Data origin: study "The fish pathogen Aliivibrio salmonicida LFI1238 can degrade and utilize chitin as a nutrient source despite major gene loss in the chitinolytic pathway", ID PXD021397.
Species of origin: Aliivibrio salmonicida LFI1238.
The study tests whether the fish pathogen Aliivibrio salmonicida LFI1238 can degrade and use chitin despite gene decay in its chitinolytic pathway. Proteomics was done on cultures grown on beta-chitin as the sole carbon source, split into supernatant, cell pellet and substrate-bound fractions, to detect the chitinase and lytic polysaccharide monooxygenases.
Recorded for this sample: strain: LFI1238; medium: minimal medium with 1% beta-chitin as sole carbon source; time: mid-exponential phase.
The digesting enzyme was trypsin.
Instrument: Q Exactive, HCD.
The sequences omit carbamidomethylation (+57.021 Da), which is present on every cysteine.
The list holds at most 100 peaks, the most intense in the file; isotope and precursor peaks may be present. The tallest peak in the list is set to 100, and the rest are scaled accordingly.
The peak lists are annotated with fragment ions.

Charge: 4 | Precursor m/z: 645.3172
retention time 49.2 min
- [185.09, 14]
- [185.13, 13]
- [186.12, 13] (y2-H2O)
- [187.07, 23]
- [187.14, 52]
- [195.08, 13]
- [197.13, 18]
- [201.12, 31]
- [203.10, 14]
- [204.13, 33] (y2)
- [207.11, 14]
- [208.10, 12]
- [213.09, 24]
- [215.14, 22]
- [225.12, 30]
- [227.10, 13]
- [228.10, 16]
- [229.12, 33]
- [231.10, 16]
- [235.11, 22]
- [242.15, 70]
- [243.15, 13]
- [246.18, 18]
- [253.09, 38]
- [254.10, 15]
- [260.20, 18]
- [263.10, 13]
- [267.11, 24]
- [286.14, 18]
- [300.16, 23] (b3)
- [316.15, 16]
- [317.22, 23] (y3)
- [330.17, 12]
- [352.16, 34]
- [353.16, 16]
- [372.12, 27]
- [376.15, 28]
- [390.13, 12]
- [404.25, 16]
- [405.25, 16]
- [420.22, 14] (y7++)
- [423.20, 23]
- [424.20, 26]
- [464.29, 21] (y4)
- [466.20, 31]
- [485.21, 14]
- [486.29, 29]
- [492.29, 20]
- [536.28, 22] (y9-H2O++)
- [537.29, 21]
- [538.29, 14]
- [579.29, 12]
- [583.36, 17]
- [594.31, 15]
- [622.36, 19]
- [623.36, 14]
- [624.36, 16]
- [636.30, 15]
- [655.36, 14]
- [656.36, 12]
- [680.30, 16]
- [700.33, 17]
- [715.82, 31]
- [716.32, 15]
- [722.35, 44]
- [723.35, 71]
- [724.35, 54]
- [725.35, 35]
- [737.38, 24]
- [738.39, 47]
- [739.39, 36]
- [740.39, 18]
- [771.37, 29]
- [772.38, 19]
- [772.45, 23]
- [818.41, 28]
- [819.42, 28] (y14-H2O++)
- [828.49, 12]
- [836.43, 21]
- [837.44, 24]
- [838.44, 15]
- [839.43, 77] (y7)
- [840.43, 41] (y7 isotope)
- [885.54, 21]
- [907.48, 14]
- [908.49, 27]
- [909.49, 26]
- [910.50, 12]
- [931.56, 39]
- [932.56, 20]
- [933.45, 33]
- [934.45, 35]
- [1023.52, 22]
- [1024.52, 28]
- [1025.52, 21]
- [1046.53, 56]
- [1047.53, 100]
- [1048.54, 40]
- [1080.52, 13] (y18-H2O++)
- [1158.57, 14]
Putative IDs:
  AVETIDFM[Oxidation]TAHWAHLPYDFLGK, 90%
Formula: C121H172N28O33S; Theoretical neutral mass: 2577.2362 Da; Matched intensity: 12%; Bond coverage: 5 of 21; Source protein: GMP synthase [glutamine-hydrolyzing] (guaA, B6EGZ6); Protein positions: 466-487; Order taken from the database: A1-E3, T4-L15, P16-D18, G21-K22